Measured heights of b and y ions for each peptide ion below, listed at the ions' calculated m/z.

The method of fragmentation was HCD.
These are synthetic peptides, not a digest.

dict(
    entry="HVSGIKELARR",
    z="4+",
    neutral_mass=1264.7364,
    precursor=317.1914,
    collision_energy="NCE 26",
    masses=[175.1190, 237.1346, 258.1743, 314.8663, 322.6956, 324.1666, 343.8770, 364.5489, 376.2085, 376.8998, 381.1881, 386.7430, 402.2572, 443.2851, 471.7958, 494.2722, 515.3118],
    heights=[150, 180, 150, 20, 529, 20, 110, 20, 50, 80, 410, 999, 20, 30, 80, 100, 210],
    ann=["y1", "b2", "y4++", "y8+++", "y5++", "b3", "y9+++", "b10+++", "b7++", "y10+++", "b4", "y6++", "y3", "y7++", "y8++", "b5", "y9++"]
)

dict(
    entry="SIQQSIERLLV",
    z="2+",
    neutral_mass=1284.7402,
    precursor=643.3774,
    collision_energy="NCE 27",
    masses=[118.0863, 201.1234, 231.1703, 329.1819, 344.2544, 457.2405, 471.7538, 500.3555, 528.2958, 543.3193, 544.2725, 584.8379, 629.3981, 742.4822, 829.5142, 942.5003, 957.5728, 1055.5844, 1085.6313, 1168.6685],
    heights=[60, 330, 210, 270, 20, 90, 999, 180, 270, 190, 60, 60, 350, 250, 749, 190, 759, 639, 420, 90],
    ann=["y1", "b2", "y2", "b3", "y3", "b4", "b8++", "y4", "b9++", "y9++", "b5", "b10++", "y5", "y6", "y7", "b8", "y8", "b9", "y9", "b10"]
)

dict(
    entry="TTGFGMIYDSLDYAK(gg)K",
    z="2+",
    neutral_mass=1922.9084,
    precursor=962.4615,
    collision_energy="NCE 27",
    masses=[147.1128, 203.1026, 260.1241, 389.2507, 407.1925, 460.2878, 464.2140, 595.2545, 623.3511, 708.3385, 738.3781, 832.9031, 851.4622, 861.4138, 911.9376, 938.4942, 1053.5211, 1216.5845, 1329.6685, 1460.7090, 1517.7305, 1721.8203],
    heights=[70, 50, 60, 130, 40, 120, 40, 110, 170, 100, 140, 80, 50, 150, 80, 190, 320, 999, 360, 90, 250, 60],
    ann=["y1", "b2", "b3", "y2", "b4", "y3", "b5", "b6", "y4", "b7", "y5", "y13++", "y6", "y14++", "y15++", "y7", "y8", "y9", "y10", "y11", "y12", "y14"]
)

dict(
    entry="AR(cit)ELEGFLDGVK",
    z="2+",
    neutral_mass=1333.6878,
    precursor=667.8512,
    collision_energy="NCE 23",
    masses=[147.1128, 229.1295, 246.1812, 303.2027, 358.1721, 418.2296, 432.7267, 471.2562, 489.2687, 531.3137, 553.7900, 600.2988, 632.3326, 678.3821, 735.4036, 804.3887, 864.4462, 917.4727, 977.5302, 1032.4996, 1106.5729, 1188.5895],
    heights=[120, 460, 10, 120, 300, 110, 10, 70, 20, 150, 100, 60, 70, 100, 819, 30, 659, 10, 609, 10, 999, 20],
    ann=["y1", "b2", "y2", "y3", "b3", "y4", "y8++", "b4", "y9++", "y5", "y10++", "b5", "y11++", "y6", "y7", "b7", "y8", "b8", "y9", "b9", "y10", "b11"]
)

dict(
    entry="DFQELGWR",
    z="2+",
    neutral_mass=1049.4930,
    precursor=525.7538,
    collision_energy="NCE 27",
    masses=[175.1190, 263.1026, 266.1555, 361.1983, 391.1612, 394.7061, 418.2197, 468.2403, 520.2038, 531.3038, 633.2878, 660.3464, 690.3093, 788.4050],
    heights=[180, 380, 50, 130, 250, 260, 999, 70, 250, 689, 40, 959, 20, 819],
    ann=["y1", "b2", "y4++", "y2", "b3", "y6++", "y3", "y7++", "b4", "y4", "b5", "y5", "b6", "y6"]
)

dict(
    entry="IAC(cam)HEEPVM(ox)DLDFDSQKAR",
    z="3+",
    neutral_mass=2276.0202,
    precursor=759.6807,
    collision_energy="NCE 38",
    masses=[175.1190, 185.1284, 246.1561, 295.1745, 345.1591, 352.6879, 370.6552, 374.2510, 419.1816, 426.2221, 468.7158, 482.2180, 483.7356, 502.3096, 540.2776, 542.2335, 589.3416, 611.2606, 671.3088, 704.3686, 740.3032, 769.3694, 837.3560, 851.4370, 936.4244, 966.4639, 1079.5480, 1194.5750, 1198.4867],
    heights=[290, 130, 170, 70, 110, 80, 20, 180, 300, 140, 30, 130, 70, 120, 40, 40, 839, 350, 20, 559, 879, 40, 110, 769, 320, 999, 240, 290, 80],
    ann=["y1", "b2", "y2", "y5++", "b3", "y6++", "b6++", "y3", "b7++", "y7++", "b8++", "b4", "y8++", "y4", "y9++", "b9++", "y5", "b5", "y11++", "y6", "b6", "y13++", "b7", "y7", "b8", "y8", "y9", "y10", "b10"]
)

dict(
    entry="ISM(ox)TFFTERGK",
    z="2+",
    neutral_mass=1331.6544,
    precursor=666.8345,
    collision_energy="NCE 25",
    masses=[147.1128, 201.1234, 204.1343, 348.1588, 360.2354, 449.2065, 489.2780, 493.2587, 566.7764, 590.3256, 593.7817, 596.2748, 610.2924, 737.3940, 743.3433, 844.3909, 884.4625, 973.4335, 985.5101, 1129.5347, 1132.5455, 1186.5562, 1219.5776],
    heights=[40, 90, 70, 60, 130, 110, 80, 30, 609, 300, 20, 70, 999, 609, 30, 10, 390, 20, 430, 40, 60, 20, 80],
    ann=["y1", "b2", "y2", "b3", "y3", "b4", "y4", "y8++", "y9++", "y5", "b10++", "b5", "y10++", "y6", "b6", "b7", "y7", "b8", "y8", "b9", "y9", "b10", "y10"]
)

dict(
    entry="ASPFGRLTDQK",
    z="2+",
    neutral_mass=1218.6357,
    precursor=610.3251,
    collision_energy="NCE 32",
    masses=[147.1128, 159.0764, 275.1714, 390.1983, 482.7642, 491.2460, 531.2905, 574.8066, 604.3301, 616.3202, 729.4042, 817.4526, 830.4519, 945.4789, 964.5211, 1061.5739, 1073.5375],
    heights=[150, 100, 290, 20, 20, 20, 999, 200, 20, 30, 20, 100, 30, 519, 110, 200, 80],
    ann=["y1", "b2", "y2", "y3", "y8++", "y4", "y9++", "y10++", "y5", "b6", "b7", "y7", "b8", "b9", "y8", "y9", "b10"]
)

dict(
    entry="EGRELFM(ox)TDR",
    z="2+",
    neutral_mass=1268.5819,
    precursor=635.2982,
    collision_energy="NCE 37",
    masses=[175.1190, 290.1459, 343.1725, 391.1936, 472.2150, 570.7770, 585.2991, 685.2974, 732.3675, 798.3815, 1095.4775],
    heights=[999, 115, 115, 115, 77, 77, 154, 77, 154, 77, 77],
    ann=["y1", "y2", "b3", "y3", "b4", "y9++", "b5", "y5", "b6", "y6", "b9"]
)

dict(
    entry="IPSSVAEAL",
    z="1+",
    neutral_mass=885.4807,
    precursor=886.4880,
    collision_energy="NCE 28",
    masses=[132.1019, 203.1390, 211.1441, 298.1761, 332.1816, 385.2082, 403.2187, 484.2766, 502.2871, 555.3137, 589.3192, 676.3512, 684.3563, 755.3934, 773.4039],
    heights=[20, 40, 150, 100, 40, 330, 40, 709, 40, 649, 40, 30, 999, 899, 500],
    ann=["y1", "y2", "b2", "b3", "y3", "b4", "y4", "b5", "y5", "b6", "y6", "y7", "b7", "b8", "y8"]
)

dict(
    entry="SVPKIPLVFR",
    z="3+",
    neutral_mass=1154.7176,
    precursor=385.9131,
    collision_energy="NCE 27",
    masses=[175.1190, 187.1077, 311.6998, 316.2000, 322.1874, 372.7420, 421.2558, 436.7895, 485.3158, 525.3395, 534.3398, 631.3926, 744.4767, 872.5717],
    heights=[70, 300, 10, 90, 180, 20, 270, 40, 310, 40, 60, 999, 290, 50],
    ann=["y1", "b2", "b6++", "y5++", "y2", "y6++", "y3", "y7++", "y8++", "b5", "y4", "y5", "y6", "y7"]
)

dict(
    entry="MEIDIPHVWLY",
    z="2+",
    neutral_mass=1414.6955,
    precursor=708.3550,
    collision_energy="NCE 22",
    masses=[182.0812, 261.0904, 295.1652, 374.1744, 468.2364, 481.2445, 489.2014, 561.2761, 578.3135, 580.3130, 602.2854, 617.8181, 642.8348, 699.3382, 717.3719, 814.4246, 836.3971, 927.5087, 935.4655, 1042.5356, 1121.5448, 1155.6198, 1234.6289, 1284.6624],
    heights=[230, 999, 200, 180, 10, 40, 330, 200, 110, 10, 240, 380, 30, 80, 30, 669, 30, 150, 90, 410, 250, 619, 180, 90],
    ann=["y1", "b2", "y2", "b3", "b8++", "y3", "b4", "b9++", "y9++", "y4", "b5", "b10++", "y10++", "b6", "y5", "y6", "b7", "y7", "b8", "y8", "b9", "y9", "b10", "y10"]
)

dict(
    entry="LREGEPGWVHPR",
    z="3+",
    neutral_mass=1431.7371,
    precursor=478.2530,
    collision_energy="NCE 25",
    masses=[175.1190, 205.1190, 254.6532, 270.1924, 272.1717, 293.1532, 341.6796, 347.6928, 370.1903, 376.2036, 409.2306, 424.7299, 463.2299, 508.2990, 512.7642, 581.2936, 582.2833, 585.2991, 694.3784, 739.3734, 751.3998, 848.4526, 925.4526, 1024.5210],
    heights=[90, 230, 270, 30, 490, 30, 120, 240, 140, 30, 999, 739, 500, 899, 120, 360, 20, 909, 200, 769, 200, 50, 400, 220],
    ann=["y1", "y3++", "y4++", "b2", "y2", "b5++", "b6++", "y5++", "b7++", "y6++", "y3", "y7++", "b8++", "y4", "b9++", "b10++", "y10++", "b5", "y5", "b7", "y6", "y7", "b8", "b9"]
)

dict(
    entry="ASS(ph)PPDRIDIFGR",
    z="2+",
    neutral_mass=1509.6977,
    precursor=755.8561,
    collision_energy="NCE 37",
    masses=[175.1190, 232.1404, 379.2088, 438.7561, 492.2929, 544.7960, 593.3224, 607.3198, 720.4039, 876.5050, 1088.5847, 1352.6359],
    heights=[400, 60, 120, 689, 999, 50, 480, 160, 200, 40, 40, 50],
    ann=["y1", "y2", "y3", "y7++", "y4", "y9++", "y10++", "y5", "y6", "y7", "y9", "y11"]
)